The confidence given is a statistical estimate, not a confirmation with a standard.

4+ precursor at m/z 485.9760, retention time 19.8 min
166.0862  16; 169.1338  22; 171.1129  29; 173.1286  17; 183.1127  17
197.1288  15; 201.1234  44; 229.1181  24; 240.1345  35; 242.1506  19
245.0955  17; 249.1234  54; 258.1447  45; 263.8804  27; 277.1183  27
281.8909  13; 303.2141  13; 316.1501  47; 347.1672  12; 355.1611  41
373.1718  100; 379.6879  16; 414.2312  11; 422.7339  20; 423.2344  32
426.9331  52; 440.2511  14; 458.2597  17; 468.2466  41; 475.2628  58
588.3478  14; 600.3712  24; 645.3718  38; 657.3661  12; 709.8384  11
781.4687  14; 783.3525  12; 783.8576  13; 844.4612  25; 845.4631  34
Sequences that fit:
1. FEVM(+15.99)EDHAGTYGLGDRK	90%
Calculated monoisotopic mass: 1939.8734 Da; Error: +0.8 ppm; Explained intensity: 22%; Bond coverage: 7 of 16; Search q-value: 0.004; Species: Homo sapiens; Measured neutral mass: 1939.875 Da; Cleavage: one end was not made by the enzyme; Residues whose order the peaks leave open: F1-E2, E5-Y11, G14-D15, R16-K17
What each peak is:
  249.1234 a2
  277.1183 b2
  303.2141 y2
  475.2628 y4
  588.3478 y5
  645.3718 y6
  709.8384 y13(2+)
  783.3525 y14(2+)
  783.8576 y14(2+) M+1

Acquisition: Origin (species): Homo sapiens. Digested with trypsin. Instrument: Orbitrap Exploris 480, HCD.